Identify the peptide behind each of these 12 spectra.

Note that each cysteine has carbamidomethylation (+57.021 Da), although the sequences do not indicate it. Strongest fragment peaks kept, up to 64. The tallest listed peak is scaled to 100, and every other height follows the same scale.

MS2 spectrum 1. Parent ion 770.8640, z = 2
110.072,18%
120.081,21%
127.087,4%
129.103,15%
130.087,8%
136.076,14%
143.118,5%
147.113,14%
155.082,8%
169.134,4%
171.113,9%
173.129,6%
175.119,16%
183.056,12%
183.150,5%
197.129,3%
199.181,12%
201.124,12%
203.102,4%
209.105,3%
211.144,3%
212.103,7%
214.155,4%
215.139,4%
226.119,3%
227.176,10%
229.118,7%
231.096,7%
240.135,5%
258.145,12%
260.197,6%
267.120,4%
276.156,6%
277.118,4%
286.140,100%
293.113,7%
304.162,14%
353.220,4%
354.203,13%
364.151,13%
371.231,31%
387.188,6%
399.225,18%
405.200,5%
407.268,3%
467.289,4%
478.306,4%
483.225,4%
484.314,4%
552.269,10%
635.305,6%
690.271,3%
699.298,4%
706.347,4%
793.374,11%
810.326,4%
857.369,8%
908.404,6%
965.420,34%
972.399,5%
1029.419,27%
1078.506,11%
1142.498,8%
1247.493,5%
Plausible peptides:
1. IGDLLGDSAM(+15.99)FEEK | confident
Chemical formula: C66H105N15O25S
Share of listed intensity explained: 65%
Protein match: Adenylosuccinate synthetase (LOC118275336, A0A2H1W6Y8)
Stretches of unproven order: I1-G2, S8-A9
Matched peaks:
120.081: immonium F
129.103: y(1)-H2O+
130.087: y(1)-NH3+
143.118: a(2)+
147.113: y(1)+
171.113: b(2)+
199.181: internal-LL-CO
201.124: internal-DL-CO
227.176: internal-LL
229.118: internal-DL
258.145: a(3)+
276.156: y(2)+
277.118: internal-FE
286.140: b(3)+
371.231: a(4)+
387.188: y(3)-H2O+
399.225: b(4)+
405.200: y(3)+
552.269: y(4)+
635.305: y(5)-CH4SO+
699.298: y(5)+
793.374: y(7)-CH4SO+
857.369: y(7)+
908.404: y(8)-CH4SO+
965.420: y(9)-CH4SO+
972.399: y(8)+
1029.419: y(9)+
1078.506: y(10)-CH4SO+
1142.498: y(10)+

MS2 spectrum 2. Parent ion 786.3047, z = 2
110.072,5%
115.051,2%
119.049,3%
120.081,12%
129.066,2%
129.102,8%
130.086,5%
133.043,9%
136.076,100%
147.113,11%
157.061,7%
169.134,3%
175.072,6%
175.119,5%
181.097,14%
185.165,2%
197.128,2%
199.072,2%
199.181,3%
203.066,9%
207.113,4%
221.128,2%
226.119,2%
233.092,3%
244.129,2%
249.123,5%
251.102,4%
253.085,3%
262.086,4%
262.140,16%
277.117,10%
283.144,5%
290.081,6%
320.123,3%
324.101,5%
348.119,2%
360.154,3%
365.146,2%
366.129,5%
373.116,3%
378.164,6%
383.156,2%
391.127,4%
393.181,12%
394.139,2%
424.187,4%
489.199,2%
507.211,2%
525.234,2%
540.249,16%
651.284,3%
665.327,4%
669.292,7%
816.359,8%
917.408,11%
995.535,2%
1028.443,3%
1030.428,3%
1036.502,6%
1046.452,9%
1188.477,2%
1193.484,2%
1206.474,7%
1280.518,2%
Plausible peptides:
1. SDYCETFEFMDK | confident
Chemical formula: C68H94N14O25S2
Share of listed intensity explained: 76%
Stretches of unproven order: S1-D2
Matched peaks:
120.081: immonium F
129.102: y(1)-H2O+
130.086: y(1)-NH3+
133.043: immonium C(cam)
136.076: immonium Y
147.113: y(1)+
175.072: a(2)+
203.066: b(2)+
221.128: internal-TF-CO
244.129: y(2)-H2O+
249.123: internal-TF
262.086: internal-CE-CO
262.140: y(2)+
277.117: internal-FE
290.081: internal-CE
324.101: internal-YC
348.119: b(3)-H2O+
360.154: internal-ETF-H2O
366.129: b(3)+
373.116: internal-CET-H2O
378.164: internal-ETF
391.127: internal-CET
393.181: y(3)+
424.187: internal-FEF
507.211: internal-ETFE
525.234: internal-TFEF
540.249: y(4)+
651.284: y(5)-H2O+
669.292: y(5)+
816.359: y(6)+
917.408: y(7)+
1028.443: y(8)-H2O+
1046.452: y(8)+
1188.477: y(9)-H2O+
1206.474: y(9)+

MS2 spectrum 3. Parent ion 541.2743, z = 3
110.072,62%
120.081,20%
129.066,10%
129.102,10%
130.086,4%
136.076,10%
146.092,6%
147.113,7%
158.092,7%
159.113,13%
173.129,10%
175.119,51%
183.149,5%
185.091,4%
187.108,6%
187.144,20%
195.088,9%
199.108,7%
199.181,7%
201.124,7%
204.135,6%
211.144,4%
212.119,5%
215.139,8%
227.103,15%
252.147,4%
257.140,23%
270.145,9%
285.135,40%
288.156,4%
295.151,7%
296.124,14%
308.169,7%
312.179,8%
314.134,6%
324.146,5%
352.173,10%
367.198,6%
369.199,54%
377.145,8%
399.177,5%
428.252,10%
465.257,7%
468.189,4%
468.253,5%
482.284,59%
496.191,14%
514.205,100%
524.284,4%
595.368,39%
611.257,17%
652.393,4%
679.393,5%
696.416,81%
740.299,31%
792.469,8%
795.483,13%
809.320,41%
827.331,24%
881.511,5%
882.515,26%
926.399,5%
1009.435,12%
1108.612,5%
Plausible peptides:
1. HFGGDPESVTLLGHR | confident
Chemical formula: C71H108N22O22
Share of listed intensity explained: 87%
Stretches of unproven order: H1-F2
Matched peaks:
110.072: immonium H
120.081: immonium F
158.092: y(1)-NH3+
159.113: internal-SV-CO
173.129: internal-VT-CO
175.119: y(1)+
187.108: internal-SV
187.144: internal-TL-CO
195.088: internal-GH
199.108: internal-PE-CO
201.124: internal-VT
215.139: internal-TL
227.103: internal-PE
257.140: a(2)+
270.145: internal-SVT-H2O
285.135: b(2)+
288.156: internal-SVT
295.151: y(2)-NH3+
296.124: internal-PES-H2O
312.179: y(2)+
314.134: internal-PES
324.146: b(3)-H2O+
352.173: y(3)-NH3+
369.199: y(3)+
377.145: internal-FGGD
399.177: b(4)+
465.257: y(4)-NH3+
482.284: y(4)+
496.191: b(5)-H2O+
514.205: b(5)+
595.368: y(5)+
611.257: b(6)+
679.393: y(6)-NH3+
696.416: y(6)+
740.299: b(7)+
795.483: y(7)+
809.320: b(8)-H2O+
827.331: b(8)+
882.515: y(8)+
926.399: b(9)+
1009.435: b(10)-H2O+
1108.612: y(10)+

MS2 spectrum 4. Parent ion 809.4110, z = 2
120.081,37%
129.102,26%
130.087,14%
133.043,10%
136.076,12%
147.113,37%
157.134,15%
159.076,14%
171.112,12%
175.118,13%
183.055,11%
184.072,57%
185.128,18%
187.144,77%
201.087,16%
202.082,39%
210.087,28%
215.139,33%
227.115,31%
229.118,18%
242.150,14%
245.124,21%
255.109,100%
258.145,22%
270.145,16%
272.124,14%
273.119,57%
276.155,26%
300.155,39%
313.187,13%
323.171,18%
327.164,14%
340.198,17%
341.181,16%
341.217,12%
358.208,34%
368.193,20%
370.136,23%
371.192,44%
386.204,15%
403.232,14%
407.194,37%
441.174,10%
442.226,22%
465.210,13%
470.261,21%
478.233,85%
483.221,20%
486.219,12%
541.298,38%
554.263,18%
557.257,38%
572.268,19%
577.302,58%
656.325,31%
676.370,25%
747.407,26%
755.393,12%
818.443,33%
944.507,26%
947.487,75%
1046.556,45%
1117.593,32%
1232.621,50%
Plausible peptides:
1. GGSALDAVEAAVVAMEK | confident
Chemical formula: C68H116N18O25S
Share of listed intensity explained: 66%
Stretches of unproven order: G1-S3
Matched peaks:
129.102: y(1)-H2O+
130.087: y(1)-NH3+
147.113: y(1)+
157.134: internal-AL-CO
159.076: internal-SA
171.112: internal-AV
184.072: b(3)-H2O+
185.128: internal-AL
201.087: internal-EA
202.082: b(3)+
229.118: internal-LD
242.150: internal-AAV
245.124: a(4)+
255.109: b(4)-H2O+
258.145: y(2)-H2O+
272.124: internal-EAA
273.119: b(4)+
276.155: y(2)+
300.155: internal-ALD
341.217: internal-AAVV
358.208: a(5)+
368.193: b(5)-H2O+
371.192: internal-ALDA
386.204: b(5)+
407.194: y(3)+
478.233: y(4)+
483.221: b(6)-H2O+
572.268: b(7)+
577.302: y(5)+
676.370: y(6)+
747.407: y(7)+
818.443: y(8)+
947.487: y(9)+
1046.556: y(10)+
1117.593: y(11)+
1232.621: y(12)+

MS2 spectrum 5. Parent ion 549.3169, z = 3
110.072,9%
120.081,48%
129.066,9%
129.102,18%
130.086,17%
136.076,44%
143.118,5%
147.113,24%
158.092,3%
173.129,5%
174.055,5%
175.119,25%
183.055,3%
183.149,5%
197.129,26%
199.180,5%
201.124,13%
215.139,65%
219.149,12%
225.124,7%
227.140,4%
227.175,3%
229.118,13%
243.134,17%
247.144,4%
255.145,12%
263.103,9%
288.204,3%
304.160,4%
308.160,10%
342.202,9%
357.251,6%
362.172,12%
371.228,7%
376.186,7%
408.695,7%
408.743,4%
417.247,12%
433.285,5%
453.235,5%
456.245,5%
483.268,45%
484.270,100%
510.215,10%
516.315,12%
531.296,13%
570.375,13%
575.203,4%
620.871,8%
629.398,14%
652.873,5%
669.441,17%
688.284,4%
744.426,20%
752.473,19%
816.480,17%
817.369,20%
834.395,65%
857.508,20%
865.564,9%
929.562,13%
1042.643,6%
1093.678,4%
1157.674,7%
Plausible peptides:
1. EIVFDLLM(+15.99)VGRPIK | confident
Chemical formula: C76H128N18O20S
Share of listed intensity explained: 35%
Stretches of unproven order: E1-I2, G10-R11, P12-I13
Matched peaks:
120.081: immonium F
129.102: y(1)-H2O+
130.086: y(1)-NH3+
147.113: y(1)+
215.139: a(2)+
225.124: b(2)-H2O+
243.134: b(2)+
342.202: b(3)+
357.251: y(3)+
362.172: internal-VFD
376.186: internal-FDL
408.743: y(7)++
570.375: y(5)+
620.871: y(11)-CH4SO++
652.873: y(11)++
669.441: y(6)+
816.480: y(7)+
865.564: y(8)-CH4SO+
929.562: y(8)+
1042.643: y(9)+
1093.678: y(10)-CH4SO+
1157.674: y(10)+

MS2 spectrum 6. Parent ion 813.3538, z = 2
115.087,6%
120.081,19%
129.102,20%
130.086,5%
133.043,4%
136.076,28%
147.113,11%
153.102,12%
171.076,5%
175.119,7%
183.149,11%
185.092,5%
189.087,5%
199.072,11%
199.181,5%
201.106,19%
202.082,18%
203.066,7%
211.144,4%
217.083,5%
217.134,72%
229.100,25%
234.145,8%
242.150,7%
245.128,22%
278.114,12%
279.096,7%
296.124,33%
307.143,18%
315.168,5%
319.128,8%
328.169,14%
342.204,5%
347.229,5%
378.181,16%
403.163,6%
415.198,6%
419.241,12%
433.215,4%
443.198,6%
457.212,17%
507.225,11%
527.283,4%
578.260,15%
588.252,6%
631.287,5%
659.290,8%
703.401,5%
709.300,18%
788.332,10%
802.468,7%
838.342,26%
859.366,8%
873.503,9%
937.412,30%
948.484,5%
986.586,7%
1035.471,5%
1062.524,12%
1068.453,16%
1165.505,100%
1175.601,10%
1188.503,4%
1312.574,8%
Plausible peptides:
1. ESPFPMVEMAEACK | confident
Chemical formula: C69H108N16O23S3
Share of listed intensity explained: 67%
Stretches of unproven order: E1-S2
Matched peaks:
120.081: immonium F
129.102: y(1)-H2O+
130.086: y(1)-NH3+
133.043: immonium C(cam)
147.113: y(1)+
185.092: internal-SP
189.087: a(2)+
199.072: b(2)-H2O+
201.106: internal-PM-CO
217.083: b(2)+
217.134: internal-PF-CO
229.100: internal-PM
245.128: internal-PF
296.124: b(3)-H2O+
307.143: y(2)+
328.169: internal-PMV
378.181: y(3)+
403.163: internal-MAEA
457.212: internal-PMVE
507.225: y(4)+
578.260: y(5)+
588.252: internal-PMVEM
659.290: internal-PMVEMA
709.300: y(6)+
838.342: y(7)+
937.412: y(8)+
1068.453: y(9)+
1165.505: y(10)+
1312.574: y(11)+

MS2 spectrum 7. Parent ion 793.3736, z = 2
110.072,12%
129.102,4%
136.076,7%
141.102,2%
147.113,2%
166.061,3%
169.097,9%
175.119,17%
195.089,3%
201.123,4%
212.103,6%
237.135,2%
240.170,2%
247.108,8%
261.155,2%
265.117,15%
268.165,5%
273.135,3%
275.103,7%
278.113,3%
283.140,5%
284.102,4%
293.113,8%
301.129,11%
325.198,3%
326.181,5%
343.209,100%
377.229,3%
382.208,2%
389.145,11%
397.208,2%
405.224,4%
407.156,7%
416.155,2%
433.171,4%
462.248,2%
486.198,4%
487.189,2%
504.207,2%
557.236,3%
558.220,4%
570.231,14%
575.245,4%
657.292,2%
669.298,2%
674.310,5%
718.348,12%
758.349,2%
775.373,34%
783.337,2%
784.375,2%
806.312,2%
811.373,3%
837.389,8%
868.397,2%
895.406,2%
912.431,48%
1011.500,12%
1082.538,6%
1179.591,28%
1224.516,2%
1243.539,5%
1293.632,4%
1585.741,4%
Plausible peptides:
1. EYNPAVHGPYDPAR | confident
Chemical formula: C71H100N20O22
Share of listed intensity explained: 83%
Protein match: ATP synthase subunit f, mitochondrial (LOC118281783, A0A2H1X381)
Stretches of unproven order: E1-Y2, P9-D11, P12-A13
Matched peaks:
110.072: immonium H
136.076: immonium Y
141.102: internal-PA-CO
169.097: internal-PA
175.119: y(1)+
195.089: internal-HG
212.103: internal-NP
237.135: internal-VH
265.117: a(2)+
268.165: internal-PAV
275.103: b(2)-H2O+
278.113: internal-YN
283.140: internal-NPA
293.113: b(2)+
325.198: y(3)-H2O+
326.181: y(3)-NH3+
343.209: y(3)+
382.208: internal-NPAV
389.145: b(3)-H2O+
405.224: internal-PAVH
407.156: b(3)+
433.171: internal-GPYD
462.248: internal-PAVHG
486.198: b(4)-H2O+
504.207: b(4)+
557.236: b(5)-H2O+
558.220: b(5)-NH3+
575.245: b(5)+
657.292: b(6)-NH3+
674.310: b(6)+
718.348: y(6)+
758.349: y(7)-NH3+
775.373: y(7)+
811.373: b(7)+
868.397: b(8)+
895.406: y(8)-NH3+
912.431: y(8)+
1011.500: y(9)+
1082.538: y(10)+
1179.591: y(11)+
1243.539: b(11)+
1293.632: y(12)+
1585.741: p+

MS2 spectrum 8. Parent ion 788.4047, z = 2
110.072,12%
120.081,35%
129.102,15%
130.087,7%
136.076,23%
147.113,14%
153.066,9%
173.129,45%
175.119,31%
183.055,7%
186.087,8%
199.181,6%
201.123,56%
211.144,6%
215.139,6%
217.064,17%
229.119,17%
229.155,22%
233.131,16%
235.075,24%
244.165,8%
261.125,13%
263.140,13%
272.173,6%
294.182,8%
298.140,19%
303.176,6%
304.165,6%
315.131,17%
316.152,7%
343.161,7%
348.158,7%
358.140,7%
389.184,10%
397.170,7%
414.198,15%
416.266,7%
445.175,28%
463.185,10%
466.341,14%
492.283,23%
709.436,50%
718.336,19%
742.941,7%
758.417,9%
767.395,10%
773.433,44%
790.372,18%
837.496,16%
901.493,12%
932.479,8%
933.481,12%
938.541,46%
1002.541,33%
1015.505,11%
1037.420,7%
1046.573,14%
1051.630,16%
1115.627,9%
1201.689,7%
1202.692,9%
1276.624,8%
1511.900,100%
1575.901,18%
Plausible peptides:
1. TVVGGFTFSSTPTFK | confident
Chemical formula: C74H110N16O22
Share of listed intensity explained: 21%
Stretches of unproven order: T1-V2, G4-F6, T7-F8, S9-T11, P12-T13
Matched peaks:
120.081: immonium F
129.102: y(1)-H2O+
130.087: y(1)-NH3+
147.113: y(1)+
173.129: a(2)+
201.123: b(2)+
294.182: y(2)+
492.283: y(4)+
767.395: y(7)+
1015.505: y(9)+
1276.624: y(12)+

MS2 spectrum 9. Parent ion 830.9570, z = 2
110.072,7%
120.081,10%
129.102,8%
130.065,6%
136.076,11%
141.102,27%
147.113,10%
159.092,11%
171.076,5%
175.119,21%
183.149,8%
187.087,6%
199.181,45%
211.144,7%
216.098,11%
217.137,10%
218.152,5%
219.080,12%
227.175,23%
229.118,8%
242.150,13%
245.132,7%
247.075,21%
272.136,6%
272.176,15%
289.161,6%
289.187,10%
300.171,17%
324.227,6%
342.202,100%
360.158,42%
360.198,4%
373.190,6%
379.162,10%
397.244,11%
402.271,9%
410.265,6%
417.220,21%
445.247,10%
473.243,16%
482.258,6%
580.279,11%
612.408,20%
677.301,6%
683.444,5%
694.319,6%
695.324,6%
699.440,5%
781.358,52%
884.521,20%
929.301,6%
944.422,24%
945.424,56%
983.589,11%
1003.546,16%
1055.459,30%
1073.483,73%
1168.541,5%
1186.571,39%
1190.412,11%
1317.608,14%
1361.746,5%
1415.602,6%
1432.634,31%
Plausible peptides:
1. IWTNYVSNAPIIAAK | probable
Chemical formula: C78H121N19O21
Share of listed intensity explained: 15%
Stretches of unproven order: I1-W2, T3-Y5, S7-N8, P10-I11
Matched peaks:
129.102: y(1)-H2O+
136.076: immonium Y
147.113: y(1)+
159.092: immonium W
218.152: y(2)+
272.176: a(2)+
289.187: y(3)+
300.171: b(2)+
402.271: y(4)+
612.408: y(6)+
683.444: y(7)+
884.521: y(9)+
983.589: y(10)+
1361.746: y(13)+

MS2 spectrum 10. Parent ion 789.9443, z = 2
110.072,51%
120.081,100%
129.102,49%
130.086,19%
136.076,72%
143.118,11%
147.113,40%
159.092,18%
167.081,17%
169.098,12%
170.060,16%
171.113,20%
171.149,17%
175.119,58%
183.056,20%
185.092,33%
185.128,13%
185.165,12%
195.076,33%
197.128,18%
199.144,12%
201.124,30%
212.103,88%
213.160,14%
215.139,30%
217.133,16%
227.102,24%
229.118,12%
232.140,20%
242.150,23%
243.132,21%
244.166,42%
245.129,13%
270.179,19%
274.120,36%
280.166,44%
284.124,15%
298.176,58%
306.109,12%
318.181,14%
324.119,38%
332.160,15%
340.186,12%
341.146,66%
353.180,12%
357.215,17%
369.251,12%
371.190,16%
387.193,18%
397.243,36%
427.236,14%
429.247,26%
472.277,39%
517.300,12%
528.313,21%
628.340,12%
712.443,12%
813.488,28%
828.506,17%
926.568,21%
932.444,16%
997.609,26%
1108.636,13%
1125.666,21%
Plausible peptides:
1. NPEIQAITAIVNAPK | confident
Chemical formula: C70H119N19O22
Share of listed intensity explained: 39%
Stretches of unproven order: N1-P2, A9-I10, N12-A13
Matched peaks:
129.102: y(1)-H2O+
130.086: y(1)-NH3+
147.113: y(1)+
195.076: b(2)-NH3+
212.103: b(2)+
244.166: y(2)+
298.176: y(3)-NH3+
324.119: b(3)-NH3+
340.186: internal-PEI
341.146: b(3)+
353.180: internal-EIQ-H2O
357.215: internal-AITA
371.190: internal-EIQ
429.247: y(4)+
528.313: y(5)+
712.443: y(7)+
813.488: y(8)+
926.568: y(9)+
997.609: y(10)+
1108.636: y(11)-NH3+
1125.666: y(11)+

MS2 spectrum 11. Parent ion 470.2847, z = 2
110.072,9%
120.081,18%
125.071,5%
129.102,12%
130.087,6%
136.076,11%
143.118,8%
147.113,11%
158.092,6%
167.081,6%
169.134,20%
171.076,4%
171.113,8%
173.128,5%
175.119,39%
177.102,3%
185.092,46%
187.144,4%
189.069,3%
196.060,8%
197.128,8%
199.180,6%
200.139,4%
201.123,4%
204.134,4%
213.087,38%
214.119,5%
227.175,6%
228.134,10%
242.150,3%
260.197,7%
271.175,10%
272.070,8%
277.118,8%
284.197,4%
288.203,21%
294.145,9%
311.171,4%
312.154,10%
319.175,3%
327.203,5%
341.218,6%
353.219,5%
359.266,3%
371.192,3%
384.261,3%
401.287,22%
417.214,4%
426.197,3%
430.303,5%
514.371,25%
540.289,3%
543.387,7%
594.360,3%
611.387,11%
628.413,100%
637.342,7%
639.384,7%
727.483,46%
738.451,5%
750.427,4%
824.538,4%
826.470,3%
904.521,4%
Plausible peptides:
1. DPVNLILR | confident
Chemical formula: C42H74N12O12
Share of listed intensity explained: 68%
Stretches of unproven order: none
Matched peaks:
158.092: y(1)-NH3+
169.134: internal-PV-CO
175.119: y(1)+
185.092: a(2)+
197.128: internal-PV
199.180: internal-LI-CO
200.139: internal-NL-CO
213.087: b(2)+
214.119: internal-VN
227.175: internal-LI
228.134: internal-NL
271.175: y(2)-NH3+
288.203: y(2)+
294.145: b(3)-H2O+
311.171: internal-PVN
312.154: b(3)+
327.203: internal-VNL
341.218: internal-NLI
384.261: y(3)-NH3+
401.287: y(3)+
426.197: b(4)+
514.371: y(4)+
611.387: y(5)-NH3+
628.413: y(5)+
727.483: y(6)+
824.538: y(7)+

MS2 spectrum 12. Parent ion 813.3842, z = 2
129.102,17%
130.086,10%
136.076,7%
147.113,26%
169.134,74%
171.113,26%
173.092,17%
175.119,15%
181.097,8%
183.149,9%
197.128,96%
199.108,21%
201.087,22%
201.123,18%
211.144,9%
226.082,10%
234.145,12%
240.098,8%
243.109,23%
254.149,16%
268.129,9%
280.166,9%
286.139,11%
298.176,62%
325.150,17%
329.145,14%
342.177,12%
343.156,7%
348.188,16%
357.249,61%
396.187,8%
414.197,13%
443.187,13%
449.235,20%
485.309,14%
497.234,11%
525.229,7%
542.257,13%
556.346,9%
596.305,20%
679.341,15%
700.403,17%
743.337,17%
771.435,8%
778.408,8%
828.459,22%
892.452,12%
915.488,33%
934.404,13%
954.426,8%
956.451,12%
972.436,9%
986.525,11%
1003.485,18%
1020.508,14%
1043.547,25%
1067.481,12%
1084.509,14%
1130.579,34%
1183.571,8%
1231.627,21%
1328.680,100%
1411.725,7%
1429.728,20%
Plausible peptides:
1. AEQNVQNVM(+15.99)FTNSK | confident
Chemical formula: C67H108N20O25S
Share of listed intensity explained: 26%
Protein match: Mitochondrial GTPase 1 (LOC118275407, A0A2H1VJ84)
Stretches of unproven order: A1-E2, N7-V8
Matched peaks:
129.102: y(1)-H2O+
130.086: y(1)-NH3+
147.113: y(1)+
173.092: a(2)+
201.087: b(2)+
234.145: y(2)+
329.145: b(3)+
342.177: internal-QNV
348.188: y(3)+
443.187: b(4)+
449.235: y(4)+
525.229: b(5)-NH3+
542.257: b(5)+
596.305: y(5)+
679.341: y(6)-CH4SO+
743.337: y(6)+
778.408: y(7)-CH4SO+
892.452: y(8)-CH4SO+
956.451: y(8)+
1020.508: y(9)-CH4SO+
1067.481: y(9)-NH3+
1084.509: y(9)+
1183.571: y(10)+

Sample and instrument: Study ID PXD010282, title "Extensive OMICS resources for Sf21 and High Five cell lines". The study's record names Spodoptera frugiperda and Trichoplusia ni. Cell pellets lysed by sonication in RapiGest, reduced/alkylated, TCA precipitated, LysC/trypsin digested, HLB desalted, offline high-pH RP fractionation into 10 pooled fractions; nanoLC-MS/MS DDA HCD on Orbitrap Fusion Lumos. Digested with trypsin. The software merged each recognised isotope cluster into one peak at charge 1.